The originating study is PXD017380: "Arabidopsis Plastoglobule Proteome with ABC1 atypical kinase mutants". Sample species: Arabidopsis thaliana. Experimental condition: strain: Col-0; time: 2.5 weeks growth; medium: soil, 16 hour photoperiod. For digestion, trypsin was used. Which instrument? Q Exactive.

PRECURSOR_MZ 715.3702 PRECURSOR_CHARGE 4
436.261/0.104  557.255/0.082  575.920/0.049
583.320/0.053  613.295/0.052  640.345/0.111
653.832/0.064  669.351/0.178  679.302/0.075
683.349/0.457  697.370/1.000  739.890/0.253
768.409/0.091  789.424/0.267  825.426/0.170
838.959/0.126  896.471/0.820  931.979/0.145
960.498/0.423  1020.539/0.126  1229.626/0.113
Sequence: AAGDLEKPLEGFHIVVDAGNGAGGFFAAK
Confidence: very high, 99%
Modified residues: none
Elemental formula: C130H196N34O39
Monoisotopic mass: 2857.4399 Da
Error: +4.1 ppm
Matched intensity: 86%
Backbone bonds with an ion: 14 of 28
Neutral mass: 2857.452 Da
Order not shown by the fragments: A1-E6, K7-H13, F26-K29
Interpreted peaks:
436.261 → y4
583.320 → y5
640.345 → y6
697.370 → y7
768.409 → y8
825.426 → y9
557.255 → b6
683.349 → b13++
739.890 → b14++
789.424 → b15++
838.959 → b16++
896.471 → b17++
931.979 → b18++
960.498 → b19++